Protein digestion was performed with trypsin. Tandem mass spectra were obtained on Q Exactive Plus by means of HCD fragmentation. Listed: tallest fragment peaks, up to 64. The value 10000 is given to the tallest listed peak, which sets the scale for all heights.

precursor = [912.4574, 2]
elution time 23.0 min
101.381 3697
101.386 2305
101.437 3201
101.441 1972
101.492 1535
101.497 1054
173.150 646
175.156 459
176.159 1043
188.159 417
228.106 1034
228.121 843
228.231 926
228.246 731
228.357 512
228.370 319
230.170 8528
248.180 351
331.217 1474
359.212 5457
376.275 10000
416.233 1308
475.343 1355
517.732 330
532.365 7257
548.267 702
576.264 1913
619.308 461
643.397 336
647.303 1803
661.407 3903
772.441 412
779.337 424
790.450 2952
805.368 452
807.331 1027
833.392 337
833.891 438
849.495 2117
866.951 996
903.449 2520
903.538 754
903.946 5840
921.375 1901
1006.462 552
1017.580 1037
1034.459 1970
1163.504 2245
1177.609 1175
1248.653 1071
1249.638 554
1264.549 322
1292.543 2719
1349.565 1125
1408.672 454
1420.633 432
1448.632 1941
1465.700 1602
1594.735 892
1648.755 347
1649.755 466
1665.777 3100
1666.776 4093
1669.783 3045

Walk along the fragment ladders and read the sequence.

Precursor m/z 912.4574, charge 2+, neutral mass 1822.900 Da.

Beginning at water plus a proton (19.018), read the y ions from the C-terminus:
y1 376.275: +357.257 = K(+229.16)
y2 475.343: +99.068 = V
y3 532.365: +57.022 = G
y4 661.407: +129.042 = E
y5 790.450: +129.043 = E
y6 903.538: +113.088 = L/I
y7 1017.580: +114.042 = N
y8 1177.609: +160.029 = C(+57.02)
y9 1248.653: +71.044 = A
y10 1408.672: +160.019 = C(+57.02)
y11 1465.700: +57.028 = G
Taking the last y ion from MH+ leaves 358.21 = E with the terminal +229.16

From a start of one proton (1.007), the b ions read from the N-terminal end:
b1 359.212: +358.205 = E with the terminal +229.16
b2 416.233: +57.021 = G
b3 576.264: +160.031 = C(+57.02)
b4 647.303: +71.039 = A
b5 807.331: +160.028 = C(+57.02)
b6 921.375: +114.044 = N
b7 1034.459: +113.084 = L/I
b8 1163.504: +129.045 = E
b9 1292.543: +129.039 = E
b10 1349.565: +57.022 = G
b11 1448.632: +99.067 = V
What is left from the last b ion to MH+ less water: 357.26 = K(+229.16)

The sequence assigned to this spectrum is (+229.16)-EGC(+57.02)AC(+57.02)NIEEGVK(+229.16), and its computed mass is 1822.896 Da. The masses do not tell L from I, so that choice is not read from the ladders.

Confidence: confident
Ion assignments: [(230.170, "tag ion"), (331.217, "a1"), (359.212, "b1"), (376.275, "y1"), (416.233, "b2"), (475.343, "y2"), (532.365, "y3"), (548.267, "a3"), (576.264, "b3"), (619.308, "a4"), (643.397, "y4-H2O"), (647.303, "b4"), (661.407, "y4"), (772.441, "y5-H2O"), (779.337, "a5"), (790.450, "y5"), (807.331, "b5"), (903.449, "prec-H2O(2+)"), (903.538, "y6"), (903.946, "prec-NH3(2+)"), (921.375, "b6"), (1006.462, "a7"), (1017.580, "y7"), (1034.459, "b7"), (1163.504, "b8"), (1177.609, "y8"), (1248.653, "y9"), (1264.549, "a9"), (1292.543, "b9"), (1349.565, "b10"), (1408.672, "y10"), (1420.633, "a11"), (1448.632, "b11"), (1465.700, "y11")]